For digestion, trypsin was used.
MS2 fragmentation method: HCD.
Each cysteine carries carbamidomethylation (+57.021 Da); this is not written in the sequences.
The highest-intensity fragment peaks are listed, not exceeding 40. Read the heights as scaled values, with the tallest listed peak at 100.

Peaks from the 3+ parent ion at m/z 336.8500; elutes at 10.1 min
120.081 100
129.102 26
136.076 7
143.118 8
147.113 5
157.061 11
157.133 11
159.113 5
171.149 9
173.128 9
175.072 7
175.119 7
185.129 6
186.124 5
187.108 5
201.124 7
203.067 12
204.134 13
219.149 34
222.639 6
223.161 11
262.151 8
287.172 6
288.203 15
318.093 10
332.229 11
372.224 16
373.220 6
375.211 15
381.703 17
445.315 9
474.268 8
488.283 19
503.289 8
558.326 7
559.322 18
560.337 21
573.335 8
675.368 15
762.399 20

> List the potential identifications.
FVSDDLKGK
Estimated probability: 0.99
Competing matches: none in contention

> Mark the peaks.
120.08 [immonium F], 129.10 [y1-H2O], 147.11 [y1], 175.07 [internal-SD-CO], 186.12 [y2-H2O], 187.11 [y2-NH3], 203.07 [internal-SD], 204.13 [y2], 219.15 [a2], 223.16 [y4^2], 318.09 [internal-SDD], 332.23 [y3], 381.70 [y7^2], 445.32 [y4], 560.34 [y5], 675.37 [y6], 762.40 [y7]

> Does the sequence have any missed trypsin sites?
The missed-cleavage count is 1, with no cut after K7.

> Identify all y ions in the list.
y1, y2, y3, y4, y5, y6 and y7.